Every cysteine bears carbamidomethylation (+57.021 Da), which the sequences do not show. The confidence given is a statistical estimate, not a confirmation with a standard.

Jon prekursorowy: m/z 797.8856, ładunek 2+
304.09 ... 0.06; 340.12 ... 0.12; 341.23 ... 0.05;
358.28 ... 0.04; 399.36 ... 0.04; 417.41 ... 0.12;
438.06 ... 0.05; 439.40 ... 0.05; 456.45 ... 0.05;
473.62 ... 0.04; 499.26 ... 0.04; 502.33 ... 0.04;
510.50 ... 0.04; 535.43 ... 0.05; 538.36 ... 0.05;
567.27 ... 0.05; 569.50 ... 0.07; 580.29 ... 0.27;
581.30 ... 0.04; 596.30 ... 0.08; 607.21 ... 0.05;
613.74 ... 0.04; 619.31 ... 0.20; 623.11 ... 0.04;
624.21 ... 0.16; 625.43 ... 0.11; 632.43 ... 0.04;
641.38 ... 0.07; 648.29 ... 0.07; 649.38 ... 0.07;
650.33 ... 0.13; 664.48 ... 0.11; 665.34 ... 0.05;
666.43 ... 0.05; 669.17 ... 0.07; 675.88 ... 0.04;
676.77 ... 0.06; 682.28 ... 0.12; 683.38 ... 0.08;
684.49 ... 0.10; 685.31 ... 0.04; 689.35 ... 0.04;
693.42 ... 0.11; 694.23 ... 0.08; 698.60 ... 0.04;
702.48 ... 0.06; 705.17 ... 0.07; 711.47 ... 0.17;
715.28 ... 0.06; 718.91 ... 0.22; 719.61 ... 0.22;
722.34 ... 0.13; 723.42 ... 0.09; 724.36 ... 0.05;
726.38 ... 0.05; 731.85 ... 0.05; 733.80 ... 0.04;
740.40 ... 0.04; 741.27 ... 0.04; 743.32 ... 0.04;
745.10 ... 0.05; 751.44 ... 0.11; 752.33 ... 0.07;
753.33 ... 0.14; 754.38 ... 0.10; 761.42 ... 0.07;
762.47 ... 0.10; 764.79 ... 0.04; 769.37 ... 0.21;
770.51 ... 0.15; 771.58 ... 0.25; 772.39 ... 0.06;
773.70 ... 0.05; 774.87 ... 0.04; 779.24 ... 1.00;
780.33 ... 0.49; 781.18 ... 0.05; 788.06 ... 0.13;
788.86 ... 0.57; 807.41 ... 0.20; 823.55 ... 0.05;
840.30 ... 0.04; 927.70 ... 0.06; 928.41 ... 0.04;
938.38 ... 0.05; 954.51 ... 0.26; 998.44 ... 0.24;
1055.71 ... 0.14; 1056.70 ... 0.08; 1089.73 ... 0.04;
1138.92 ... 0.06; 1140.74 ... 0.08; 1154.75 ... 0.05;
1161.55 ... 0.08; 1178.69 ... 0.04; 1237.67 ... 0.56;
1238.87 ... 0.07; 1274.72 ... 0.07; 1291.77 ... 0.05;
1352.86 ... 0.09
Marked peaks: 304.09 [y(2) +ER] | 417.41 [y(3) +I] | 580.29 [y(4) +Y] | 693.42 [y(5) +L] | 807.41 [y(6) +N] | 954.51 [y(7) +F] | 1237.67 [y(9) +PW] | 619.31 [y(9)++] | 641.38 [b(5)] | 340.12 [b(3)-H2O] | 438.06 [b(4)-NH3] | 624.21 [b(5)-NH3] | 998.44 [b(8)-NH3] | 1161.55 [b(9)-NH3] | 788.86 [precursor-H2O++] | 581.30 [y(4) M+1] | 1238.87 [y(9) M+1]
Top hit: QNDPWFNLYIER
Confidence in the match: high, 99%
Modified residues: none | Elemental formula: C74H103N19O21 | Calculated mass: 1593.7576 Da | Error: -0.6 ppm | Explained intensity: 30% | Organism: Myxococcus xanthus | Neutral mass: 1593.757 Da | Residues the ladder does not order: Q1-D3, P4-W5, E11-R12

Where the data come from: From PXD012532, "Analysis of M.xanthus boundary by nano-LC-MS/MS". This one is from Myxococcus xanthus DK 1622. Conditions of this sample: strain: DK1622; material: colony cells from interaction zone; medium: CTT agar (1.5%); pairing: wild type with wild type (non-boundary); genotype: wild type. Proteolytic enzyme: trypsin. Peptides were fragmented with CID and the spectra were recorded on LTQ Orbitrap Velos. MS2 resolution: low (0.5 m/z tolerance).